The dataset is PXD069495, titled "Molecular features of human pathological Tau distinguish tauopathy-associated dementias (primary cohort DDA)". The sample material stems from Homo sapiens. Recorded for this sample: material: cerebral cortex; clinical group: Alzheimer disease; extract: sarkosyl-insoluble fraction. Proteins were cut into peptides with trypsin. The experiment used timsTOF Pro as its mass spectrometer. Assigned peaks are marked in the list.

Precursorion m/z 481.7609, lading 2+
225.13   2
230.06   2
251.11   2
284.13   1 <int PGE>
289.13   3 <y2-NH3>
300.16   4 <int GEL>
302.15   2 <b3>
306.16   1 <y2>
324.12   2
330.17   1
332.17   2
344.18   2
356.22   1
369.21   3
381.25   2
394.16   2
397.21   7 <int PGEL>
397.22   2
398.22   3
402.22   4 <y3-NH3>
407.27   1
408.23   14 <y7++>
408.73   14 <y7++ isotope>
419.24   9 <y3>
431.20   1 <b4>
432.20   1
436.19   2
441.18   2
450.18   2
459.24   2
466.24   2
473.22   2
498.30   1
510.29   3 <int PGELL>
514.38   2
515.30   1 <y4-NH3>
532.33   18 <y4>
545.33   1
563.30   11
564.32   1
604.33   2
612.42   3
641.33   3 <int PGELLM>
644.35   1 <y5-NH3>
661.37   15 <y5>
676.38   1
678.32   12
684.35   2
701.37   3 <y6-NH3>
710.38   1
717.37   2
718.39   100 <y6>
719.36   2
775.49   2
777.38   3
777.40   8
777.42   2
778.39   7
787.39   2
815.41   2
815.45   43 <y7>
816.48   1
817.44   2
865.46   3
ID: FPGELLMR
Chance of being right: 99%
Modified residues: none; Molecular formula: C44H71N11O11S; Calculated mass: 961.5055 Da; Matched intensity: 69%; Bond coverage: 6 of 7; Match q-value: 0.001; Neutral mass: 961.507 Da; Termini: one end was not made by the enzyme